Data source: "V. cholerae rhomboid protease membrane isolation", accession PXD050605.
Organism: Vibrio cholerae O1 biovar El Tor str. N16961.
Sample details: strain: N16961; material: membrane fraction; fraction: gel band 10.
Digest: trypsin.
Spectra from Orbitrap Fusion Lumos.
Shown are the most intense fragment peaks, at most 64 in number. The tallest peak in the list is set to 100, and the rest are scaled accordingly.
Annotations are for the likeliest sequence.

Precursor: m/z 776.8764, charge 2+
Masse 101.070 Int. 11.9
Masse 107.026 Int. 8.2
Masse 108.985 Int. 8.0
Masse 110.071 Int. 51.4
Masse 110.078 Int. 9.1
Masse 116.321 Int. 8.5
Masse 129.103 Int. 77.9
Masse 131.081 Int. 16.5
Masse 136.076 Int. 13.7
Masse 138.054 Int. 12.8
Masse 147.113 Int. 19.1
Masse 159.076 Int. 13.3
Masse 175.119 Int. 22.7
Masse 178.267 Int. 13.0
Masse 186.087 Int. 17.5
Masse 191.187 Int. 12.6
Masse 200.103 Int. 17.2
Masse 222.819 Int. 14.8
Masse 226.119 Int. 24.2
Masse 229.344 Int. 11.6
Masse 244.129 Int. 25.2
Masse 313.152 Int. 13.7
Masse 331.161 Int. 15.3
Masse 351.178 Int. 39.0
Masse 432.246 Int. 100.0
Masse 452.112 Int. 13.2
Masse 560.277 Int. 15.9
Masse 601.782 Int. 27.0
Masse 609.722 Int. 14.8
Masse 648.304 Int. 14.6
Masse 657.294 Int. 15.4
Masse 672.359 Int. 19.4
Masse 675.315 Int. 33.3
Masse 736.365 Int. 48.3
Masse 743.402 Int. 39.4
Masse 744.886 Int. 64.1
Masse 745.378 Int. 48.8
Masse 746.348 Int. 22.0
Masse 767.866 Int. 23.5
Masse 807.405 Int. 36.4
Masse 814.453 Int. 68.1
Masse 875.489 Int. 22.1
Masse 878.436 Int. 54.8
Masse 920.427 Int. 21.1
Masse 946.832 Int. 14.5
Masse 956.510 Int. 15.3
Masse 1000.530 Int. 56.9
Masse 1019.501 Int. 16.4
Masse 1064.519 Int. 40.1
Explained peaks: 147.113 (y1), 736.365 (y8), 807.405 (y9), 878.436 (y10), 1064.519 (y11), 159.076 (b2), 675.315 (b6), 746.348 (b7), 129.103 (y1-H2O), 743.402 (y9-CH4SO), 657.294 (b6-H2O), 131.081 (a2), 767.866 (p-H2O(2+)), 200.103 (internal AAG), 313.152 (internal SDK-H2O), 331.161 (internal SDK)
Best candidate: SASDKWAAGATGM[Oxidation]GVK, fairly confident, 90%
Elemental formula: C65H105N19O23S; Monoisotopic mass: 1551.7351 Da; Precursor error: +2.0 ppm; Intensity explained: 37%; Cleavages seen: 6 of 15; Stretches of unproven order: S1-A2, S3-K5, G9-V15